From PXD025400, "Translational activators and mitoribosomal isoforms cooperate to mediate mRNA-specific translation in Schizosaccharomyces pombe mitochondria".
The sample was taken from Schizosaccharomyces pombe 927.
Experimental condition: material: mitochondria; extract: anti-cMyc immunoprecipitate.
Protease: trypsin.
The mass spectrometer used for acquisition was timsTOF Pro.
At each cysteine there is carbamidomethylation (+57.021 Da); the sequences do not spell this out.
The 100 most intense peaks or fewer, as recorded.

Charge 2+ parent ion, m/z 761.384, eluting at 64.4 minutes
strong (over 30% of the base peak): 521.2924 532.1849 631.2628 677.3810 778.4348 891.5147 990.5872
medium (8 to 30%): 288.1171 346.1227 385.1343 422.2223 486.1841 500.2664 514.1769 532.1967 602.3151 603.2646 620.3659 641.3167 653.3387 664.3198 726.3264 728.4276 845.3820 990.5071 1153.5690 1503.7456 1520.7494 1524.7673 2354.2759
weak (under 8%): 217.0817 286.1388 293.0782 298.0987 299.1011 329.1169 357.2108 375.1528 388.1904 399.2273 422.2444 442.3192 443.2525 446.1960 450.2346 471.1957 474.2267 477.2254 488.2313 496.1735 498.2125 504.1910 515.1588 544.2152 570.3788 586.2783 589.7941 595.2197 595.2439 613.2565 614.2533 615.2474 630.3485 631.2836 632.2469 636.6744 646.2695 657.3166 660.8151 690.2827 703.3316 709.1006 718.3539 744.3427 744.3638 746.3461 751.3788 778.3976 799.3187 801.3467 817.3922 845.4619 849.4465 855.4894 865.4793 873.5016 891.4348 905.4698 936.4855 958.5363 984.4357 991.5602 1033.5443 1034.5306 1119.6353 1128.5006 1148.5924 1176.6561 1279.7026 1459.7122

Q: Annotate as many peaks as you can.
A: [(778.4348, "y8"), (891.5147, "y9"), (677.3810, "y7"), (990.5872, "y10"), (631.2628, "b6"), (532.1849, "b5"), (521.2924, "y5"), (346.1227, "b3"), (422.2223, "y4"), (288.1171, "int. ETG"), (385.1343, "b4-H2O"), (603.2646, "a6"), (845.3820, "b8"), (620.3659, "y6"), (726.3264, "b7-H2O"), (514.1769, "b5-H2O"), (1119.6353, "y11"), (504.1910, "a5"), (817.3922, "a8"), (286.1388, "int. GEV"), (613.2565, "b6-H2O"), (357.2108, "int. TGVV"), (744.3427, "b7"), (217.0817, "a2"), (873.5016, "y9-H2O"), (399.2273, "int. GEVI"), (1176.6561, "y12"), (443.2525, "int. EVIT"), (630.3485, "y13-H2O++")]

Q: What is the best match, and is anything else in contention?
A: DETGEVITGVVTSSK
Match confidence: 0.99

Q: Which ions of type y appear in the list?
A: y4, y5, y6, y7, y8, y9, y10, y11 and y12.

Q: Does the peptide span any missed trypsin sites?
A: Count: 0.

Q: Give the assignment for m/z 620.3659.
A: The peak at m/z 620.3659 comes from y6, that is, the last 6 residues (VVTSSK), charge 1+.